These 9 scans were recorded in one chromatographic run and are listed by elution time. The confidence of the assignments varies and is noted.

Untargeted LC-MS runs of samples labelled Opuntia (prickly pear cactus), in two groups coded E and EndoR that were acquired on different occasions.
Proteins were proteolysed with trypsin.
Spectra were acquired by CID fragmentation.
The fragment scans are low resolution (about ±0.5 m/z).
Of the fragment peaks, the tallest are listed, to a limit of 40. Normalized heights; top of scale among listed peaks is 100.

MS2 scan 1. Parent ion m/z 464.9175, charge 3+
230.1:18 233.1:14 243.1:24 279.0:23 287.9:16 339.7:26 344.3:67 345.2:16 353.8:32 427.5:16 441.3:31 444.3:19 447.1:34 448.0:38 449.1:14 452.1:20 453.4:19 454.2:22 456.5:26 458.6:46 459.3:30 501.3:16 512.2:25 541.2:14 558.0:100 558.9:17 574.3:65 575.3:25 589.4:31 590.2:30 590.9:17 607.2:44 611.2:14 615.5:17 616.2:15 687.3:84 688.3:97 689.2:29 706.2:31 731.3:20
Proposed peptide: YDLNTVIN[Deamidated]SKPK
Certainty: almost certain, 98%
Peak assignments: 459.3 (y4) | 574.3 (y5) | 687.3 (y6) | 344.3 (y6++) | 444.3 (y8++) | 501.3 (y9++) | 558.0 (y10++) | 615.5 (y11++) | 279.0 (b2) | 607.2 (b5) | 706.2 (b6) | 353.8 (b6++) | 230.1 (y4++ or y6+++)

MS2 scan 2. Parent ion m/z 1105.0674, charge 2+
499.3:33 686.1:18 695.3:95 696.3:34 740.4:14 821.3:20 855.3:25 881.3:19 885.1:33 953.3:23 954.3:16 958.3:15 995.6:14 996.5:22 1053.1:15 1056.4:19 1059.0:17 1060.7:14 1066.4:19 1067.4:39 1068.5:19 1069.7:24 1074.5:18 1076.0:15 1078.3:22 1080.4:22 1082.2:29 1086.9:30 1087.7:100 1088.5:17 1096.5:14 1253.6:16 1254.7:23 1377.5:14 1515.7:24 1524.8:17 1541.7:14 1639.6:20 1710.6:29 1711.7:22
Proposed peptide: APTMVANGDVSVAN[Deamidated]SVPVPVAGR
Certainty: about even, 60%
Peak assignments: 499.3 (y5) | 695.3 (y7) | 881.3 (y9) | 996.5 (y10) | 1067.4 (y11) | 1253.6 (y13) | 1524.8 (y16) | 855.3 (y18++) | 1069.7 (y22++) | 1710.6 (b18) | 696.3 (y7 M+1) | 1068.5 (y11 M+1) | 1711.7 (b18 M+1)

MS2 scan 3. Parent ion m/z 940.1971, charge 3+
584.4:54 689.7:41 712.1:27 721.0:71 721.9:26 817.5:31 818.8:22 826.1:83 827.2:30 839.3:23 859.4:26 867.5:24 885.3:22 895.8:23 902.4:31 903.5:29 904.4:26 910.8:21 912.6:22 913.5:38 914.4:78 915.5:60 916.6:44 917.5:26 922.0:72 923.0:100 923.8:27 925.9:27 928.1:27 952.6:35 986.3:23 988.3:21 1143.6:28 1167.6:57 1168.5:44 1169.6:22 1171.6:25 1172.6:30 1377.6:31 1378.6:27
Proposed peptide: ILRPGLGITEMATSPLPGVPNAVWTVK as its M+1 isotope
Certainty: highly likely, 90%
Peak assignments: 817.5 (y7) | 914.4 (y8) | 1167.6 (y11) | 584.4 (y11++) | 1377.6 (y13) | 689.7 (y13++) | 818.8 (y16++) | 902.4 (y26+++) | 721.0 (b14++) | 826.1 (b16++) | 952.6 (b19++) | 1143.6 (b23++) | 1168.5 (y11 M+1) | 1378.6 (y13 M+1)

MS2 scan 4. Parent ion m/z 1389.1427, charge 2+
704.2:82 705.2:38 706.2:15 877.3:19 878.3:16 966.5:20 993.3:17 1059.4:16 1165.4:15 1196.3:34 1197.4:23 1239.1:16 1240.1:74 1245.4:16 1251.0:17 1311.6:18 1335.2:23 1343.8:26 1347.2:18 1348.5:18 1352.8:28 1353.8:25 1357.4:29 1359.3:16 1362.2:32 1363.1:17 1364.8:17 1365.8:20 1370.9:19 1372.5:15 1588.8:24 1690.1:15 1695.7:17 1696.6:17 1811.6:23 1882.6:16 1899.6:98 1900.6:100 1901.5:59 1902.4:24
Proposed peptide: LYIQIMDPADEDKYDFDPLDMTK as its M+1 isotope
Certainty: highly likely, 85%
Peak assignments: 704.2 (y6) | 966.5 (y8) | 1372.5 (y11) | 1899.6 (y16) | 877.3 (b7) | 1695.7 (b14) | 1882.6 (y16-NH3) | 705.2 (y6 M+1) | 1696.6 (b14 M+1) | 1900.6 (y16 M+1)

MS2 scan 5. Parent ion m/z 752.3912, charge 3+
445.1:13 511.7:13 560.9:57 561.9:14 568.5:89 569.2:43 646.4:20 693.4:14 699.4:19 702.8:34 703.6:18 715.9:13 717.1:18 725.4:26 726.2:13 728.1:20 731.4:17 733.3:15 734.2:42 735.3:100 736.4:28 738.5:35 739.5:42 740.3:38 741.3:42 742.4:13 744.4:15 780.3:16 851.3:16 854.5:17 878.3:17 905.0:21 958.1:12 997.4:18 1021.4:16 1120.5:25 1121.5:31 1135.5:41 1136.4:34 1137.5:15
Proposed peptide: VYC[Carbamidomethyl]PLFAIGVPGYFN[Deamidated]GGVPVK
Certainty: more likely than not, 75%
Peak assignments: 1135.5 (y11) | 568.5 (y11++) | 646.4 (y13++) | 702.8 (y14++) | 738.5 (y15++) | 997.4 (y19++) | 780.3 (b6) | 851.3 (b7) | 1021.4 (b9) | 1120.5 (b10) | 560.9 (b10++) | 1136.4 (y11 M+1)

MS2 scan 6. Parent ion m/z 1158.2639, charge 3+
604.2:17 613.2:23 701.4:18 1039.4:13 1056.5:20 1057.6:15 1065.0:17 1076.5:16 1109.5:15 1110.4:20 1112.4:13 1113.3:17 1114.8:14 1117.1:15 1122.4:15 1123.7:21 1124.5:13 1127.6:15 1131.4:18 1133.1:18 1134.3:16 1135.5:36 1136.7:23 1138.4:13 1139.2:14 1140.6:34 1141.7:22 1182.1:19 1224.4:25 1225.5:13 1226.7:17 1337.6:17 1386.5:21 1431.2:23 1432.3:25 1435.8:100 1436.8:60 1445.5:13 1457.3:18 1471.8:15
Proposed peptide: TPGHPENFETPGVEVTTGPLGQGIANAVGLALAEK as its M+1 isotope
Certainty: about even, 55%
Peak assignments: 701.4 (y7) | 1056.5 (y11) | 1226.7 (y13) | 1133.1 (y24++) | 1182.1 (y25++) | 1110.4 (b10) | 604.2 (b11++) | 1123.7 (b22++) | 1386.5 (b28++) | 1057.6 (y11 M+1)

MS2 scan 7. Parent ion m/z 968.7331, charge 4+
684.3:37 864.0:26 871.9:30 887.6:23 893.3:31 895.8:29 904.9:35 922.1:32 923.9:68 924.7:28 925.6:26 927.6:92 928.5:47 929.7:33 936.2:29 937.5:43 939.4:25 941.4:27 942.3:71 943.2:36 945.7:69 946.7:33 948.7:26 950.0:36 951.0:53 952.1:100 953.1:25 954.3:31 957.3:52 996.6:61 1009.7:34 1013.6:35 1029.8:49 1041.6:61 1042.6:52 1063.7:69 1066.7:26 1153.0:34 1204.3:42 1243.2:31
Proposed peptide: RIEMYSPQFYAAC[Carbamidomethyl]TAGGILSC[Carbamidomethyl]GLTHMAVTPLDLVK as its M+1 isotope
Certainty: highly likely, 85%
Peak assignments: 684.3 (y6) | 871.9 (y16++) | 1041.6 (y20++) | 1243.2 (y24++) | 895.8 (b15++) | 923.9 (b16++)

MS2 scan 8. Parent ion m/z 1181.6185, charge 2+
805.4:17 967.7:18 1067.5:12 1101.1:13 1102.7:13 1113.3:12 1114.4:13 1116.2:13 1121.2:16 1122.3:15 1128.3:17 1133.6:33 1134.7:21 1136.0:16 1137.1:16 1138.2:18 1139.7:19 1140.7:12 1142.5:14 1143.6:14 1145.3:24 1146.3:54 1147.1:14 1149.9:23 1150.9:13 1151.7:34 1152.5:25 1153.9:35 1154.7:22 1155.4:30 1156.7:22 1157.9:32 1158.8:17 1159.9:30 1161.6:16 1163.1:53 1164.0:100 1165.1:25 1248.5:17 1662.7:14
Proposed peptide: IDLSPFQSLIN[Deamidated]SLQNTASSVAR
Certainty: about even, 45%
Other possibilities: IDLSPFQSLINSLQ[Deamidated]NTASSVAR (less likely, 10%)
Same sequence; the site is what is uncertain.
Peak assignments (best match): 805.4 (y8) | 1133.6 (y11) | 1248.5 (y12) | 967.7 (y18++) | 1067.5 (y20++) | 1114.4 (b10) | 1134.7 (y11 M+1)

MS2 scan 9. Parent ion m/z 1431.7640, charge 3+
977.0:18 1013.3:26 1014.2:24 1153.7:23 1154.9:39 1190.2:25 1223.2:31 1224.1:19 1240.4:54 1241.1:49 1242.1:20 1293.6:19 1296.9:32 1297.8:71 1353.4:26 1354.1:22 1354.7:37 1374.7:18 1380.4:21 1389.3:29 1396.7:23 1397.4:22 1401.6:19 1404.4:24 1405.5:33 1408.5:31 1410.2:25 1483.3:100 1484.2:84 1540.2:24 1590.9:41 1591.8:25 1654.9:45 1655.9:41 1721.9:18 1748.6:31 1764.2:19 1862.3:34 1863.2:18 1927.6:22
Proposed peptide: VLDLENNWETISTAIITANQLTGQLNRPLLLVN[Deamidated]ADGTNR as its M+1 isotope
Certainty: less likely, 20%
Other possibilities: VLDLENNWETISTAIITANQLTGQLNRPLLLVNADGTN[Deamidated]R as its M+1 isotope (less likely, 15%); VLDLENNWETISTAIITANQLTGQLN[Deamidated]RPLLLVNADGTNR as its M+1 isotope (less likely, 10%)
Peak assignments (best match): 977.0 (y18++) | 1154.9 (y21++) | 1190.2 (y22++) | 1354.1 (y25++) | 1389.3 (y26++) | 1483.3 (y28++) | 1540.2 (y29++) | 1654.9 (y31++) | 1862.3 (y34++) | 1380.4 (y26-H2O++) | 1396.7 (b12-H2O) | 1764.2 (b32-H2O++)